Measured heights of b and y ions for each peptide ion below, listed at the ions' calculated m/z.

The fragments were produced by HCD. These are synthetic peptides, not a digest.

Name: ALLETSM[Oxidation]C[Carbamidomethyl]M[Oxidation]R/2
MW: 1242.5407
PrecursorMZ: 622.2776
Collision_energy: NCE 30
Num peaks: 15
175.119 11 y1
185.128 95 b2
298.213 29 b3
322.154 3 y2
358.630 2 y5(2+)
409.154 16 y6(2+)
427.255 10 b4
473.675 3 y7(2+)
482.185 14 y3
530.217 27 y8(2+)
629.220 16 y4
716.252 47 y5
817.300 100 y6
946.343 72 y7
1059.427 36 y8

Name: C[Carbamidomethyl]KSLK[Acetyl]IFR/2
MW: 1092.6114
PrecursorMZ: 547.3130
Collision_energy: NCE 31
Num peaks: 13
175.119 8 y1
289.133 12 b2
322.187 8 y2
376.165 6 b3
435.271 9 y3
467.298 14 y7(2+)
489.249 2 b4
605.377 14 y4
659.354 2 b5
718.461 20 y5
772.439 3 b6
805.493 100 y6
933.588 4 y7

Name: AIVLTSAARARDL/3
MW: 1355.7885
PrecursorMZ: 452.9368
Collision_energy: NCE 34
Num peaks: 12
132.102 4 y1
185.128 17 b2
284.197 3 b3
386.725 2 y7(2+)
430.241 4 y8(2+)
474.267 2 y4
480.765 37 y9(2+)
537.307 44 y10(2+)
586.841 100 y11(2+)
613.354 1 b12(2+)
643.383 3 y12(2+)
960.522 1 y9

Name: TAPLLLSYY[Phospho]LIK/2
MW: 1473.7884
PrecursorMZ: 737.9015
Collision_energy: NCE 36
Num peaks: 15
147.113 19 y1
173.092 18 b2
260.197 12 y2
270.145 17 b3
373.281 15 y3
383.229 10 b4
496.313 4 b5
616.311 27 y4
651.859 7 y10(2+)
779.374 27 y5
866.406 100 y6
979.490 80 y7
1092.574 73 y8
1205.658 20 y9
1302.711 10 y10

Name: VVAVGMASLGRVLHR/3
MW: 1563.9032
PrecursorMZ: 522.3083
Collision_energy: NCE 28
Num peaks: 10
175.119 2 y1
199.144 16 b2
270.181 9 b3
504.807 2 y9(2+)
570.327 3 y10(2+)
570.832 2 b12(2+)
598.838 33 y11(2+)
648.372 19 y12(2+)
683.890 100 y13(2+)
733.425 8 y14(2+)

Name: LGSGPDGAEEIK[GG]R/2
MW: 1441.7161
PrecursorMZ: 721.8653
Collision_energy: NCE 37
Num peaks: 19
171.113 16 b2
175.119 26 y1
258.145 4 b3
315.166 2 b4
417.257 20 y2
458.746 1 y7(2+)
516.259 1 y8(2+)
530.341 24 y3
564.786 14 y9(2+)
593.297 8 y10(2+)
659.383 35 y4
788.426 63 y5
859.463 39 y6
916.485 100 y7
1031.512 55 y8
1128.564 32 y9
1185.586 13 y10
1272.618 4 y11
1329.639 9 y12